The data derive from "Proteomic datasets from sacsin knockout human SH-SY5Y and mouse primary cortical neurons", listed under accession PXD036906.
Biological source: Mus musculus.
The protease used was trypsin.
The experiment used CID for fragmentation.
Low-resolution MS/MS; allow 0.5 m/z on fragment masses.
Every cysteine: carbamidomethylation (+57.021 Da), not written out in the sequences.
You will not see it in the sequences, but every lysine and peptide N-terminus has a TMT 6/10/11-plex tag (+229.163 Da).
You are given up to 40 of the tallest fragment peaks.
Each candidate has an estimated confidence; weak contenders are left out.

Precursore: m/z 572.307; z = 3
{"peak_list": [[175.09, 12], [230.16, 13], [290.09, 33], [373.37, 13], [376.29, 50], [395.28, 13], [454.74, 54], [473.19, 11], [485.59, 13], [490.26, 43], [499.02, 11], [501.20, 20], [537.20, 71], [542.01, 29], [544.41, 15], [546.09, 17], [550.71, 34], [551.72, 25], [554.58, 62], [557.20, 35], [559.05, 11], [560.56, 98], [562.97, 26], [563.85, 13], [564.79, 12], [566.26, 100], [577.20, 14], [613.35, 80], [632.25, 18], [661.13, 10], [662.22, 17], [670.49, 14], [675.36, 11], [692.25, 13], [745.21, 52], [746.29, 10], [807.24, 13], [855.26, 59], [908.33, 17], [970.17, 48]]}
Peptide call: ATVMLYDDSNK
Conf.: high, 99%
Mods: only the fixed ones; Formula: C69[13C]8H125N15[15N]2O24S; Explained intensity: 61%; Backbone bonds with an ion: 8 of 10; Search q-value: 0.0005; From protein: Vasodilator-stimulated phosphoprotein (Vasp, P70460); Species: Mus musculus; Measured neutral mass: 1713.899 Da; Residues the ladder does not order: A1-V3
Identified fragments:
376.29 y(1)
490.26 y(2)
577.20 y(3)
692.25 y(4)
807.24 y(5)
970.17 y(6)
485.59 y(6)++
542.01 y(7)++
501.20 b(3)
632.25 b(4)
745.21 b(5)
373.37 b(5)++
908.33 b(6)
454.74 b(6)++
613.35 b(9)++
670.49 b(10)++
395.28 y(5)-H2O++
560.56 b(8)-H2O++
661.13 b(10)-H2O++
473.19 a(3) or y(2)-NH3
566.26 precursor-H2O+++
746.29 b(5) M+1